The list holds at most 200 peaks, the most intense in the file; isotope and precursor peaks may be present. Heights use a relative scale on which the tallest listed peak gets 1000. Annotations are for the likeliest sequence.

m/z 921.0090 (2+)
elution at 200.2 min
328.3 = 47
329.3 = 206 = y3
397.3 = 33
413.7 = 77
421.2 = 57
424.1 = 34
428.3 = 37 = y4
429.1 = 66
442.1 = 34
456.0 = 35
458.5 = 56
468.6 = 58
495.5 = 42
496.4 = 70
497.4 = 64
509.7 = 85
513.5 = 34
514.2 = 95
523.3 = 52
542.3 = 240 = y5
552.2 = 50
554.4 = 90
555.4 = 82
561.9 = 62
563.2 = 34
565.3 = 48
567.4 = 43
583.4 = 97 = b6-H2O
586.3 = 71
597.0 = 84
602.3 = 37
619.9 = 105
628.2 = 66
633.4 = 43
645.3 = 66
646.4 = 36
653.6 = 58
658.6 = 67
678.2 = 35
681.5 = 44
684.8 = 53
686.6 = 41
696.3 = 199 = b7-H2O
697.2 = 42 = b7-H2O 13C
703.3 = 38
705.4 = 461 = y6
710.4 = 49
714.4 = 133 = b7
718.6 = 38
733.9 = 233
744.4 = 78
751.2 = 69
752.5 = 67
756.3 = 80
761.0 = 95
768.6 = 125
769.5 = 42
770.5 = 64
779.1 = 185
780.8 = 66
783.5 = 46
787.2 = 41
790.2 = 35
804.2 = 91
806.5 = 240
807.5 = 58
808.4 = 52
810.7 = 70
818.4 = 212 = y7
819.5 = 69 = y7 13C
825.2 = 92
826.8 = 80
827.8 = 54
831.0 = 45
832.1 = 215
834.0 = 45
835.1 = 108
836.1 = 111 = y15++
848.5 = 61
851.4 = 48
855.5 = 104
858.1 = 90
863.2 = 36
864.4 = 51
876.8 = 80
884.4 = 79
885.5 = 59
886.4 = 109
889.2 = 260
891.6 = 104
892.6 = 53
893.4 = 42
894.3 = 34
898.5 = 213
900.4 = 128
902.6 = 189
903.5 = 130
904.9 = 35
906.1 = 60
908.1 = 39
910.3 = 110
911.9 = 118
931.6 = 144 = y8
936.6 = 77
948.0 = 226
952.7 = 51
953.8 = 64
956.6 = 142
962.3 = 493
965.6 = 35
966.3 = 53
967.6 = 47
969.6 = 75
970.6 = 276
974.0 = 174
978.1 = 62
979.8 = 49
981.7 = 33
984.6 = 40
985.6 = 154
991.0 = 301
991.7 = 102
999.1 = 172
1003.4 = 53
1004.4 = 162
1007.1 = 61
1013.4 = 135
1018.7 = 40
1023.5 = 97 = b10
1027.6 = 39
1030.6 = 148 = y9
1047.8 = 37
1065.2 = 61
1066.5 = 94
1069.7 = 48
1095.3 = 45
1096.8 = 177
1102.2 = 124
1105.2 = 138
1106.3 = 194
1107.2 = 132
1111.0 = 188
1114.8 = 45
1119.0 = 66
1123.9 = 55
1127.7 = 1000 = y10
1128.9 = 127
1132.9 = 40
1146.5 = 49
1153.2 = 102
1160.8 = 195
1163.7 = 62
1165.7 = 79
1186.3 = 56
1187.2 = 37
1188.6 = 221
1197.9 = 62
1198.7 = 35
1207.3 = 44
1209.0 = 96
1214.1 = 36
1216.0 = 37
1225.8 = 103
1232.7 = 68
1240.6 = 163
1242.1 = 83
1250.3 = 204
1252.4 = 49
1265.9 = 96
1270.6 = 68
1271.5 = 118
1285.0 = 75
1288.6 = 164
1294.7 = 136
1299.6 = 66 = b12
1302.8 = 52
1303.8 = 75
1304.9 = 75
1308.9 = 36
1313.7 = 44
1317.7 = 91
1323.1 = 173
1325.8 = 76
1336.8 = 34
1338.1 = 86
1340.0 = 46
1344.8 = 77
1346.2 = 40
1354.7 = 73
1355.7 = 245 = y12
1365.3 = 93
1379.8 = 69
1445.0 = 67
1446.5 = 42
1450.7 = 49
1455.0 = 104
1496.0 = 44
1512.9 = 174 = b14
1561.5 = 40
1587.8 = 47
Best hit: VAESVDLPVILYNVPGR (confident)
Modified residues: none
Elemental formula: C84H137N21O25
Backbone bonds with an ion: 10 of 16
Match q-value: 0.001
Observed mass: 1840.003 Da

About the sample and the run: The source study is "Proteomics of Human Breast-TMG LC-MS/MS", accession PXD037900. Recorded for this sample: organism: Homo sapiens; material: decellularized breast tissue extracellular matrix; method: nanoLC-MS/MS, LTQ-Orbitrap Elite. Cleaved with trypsin. Dissociation method: CID. Expect fragment mass errors of up to 0.5 m/z.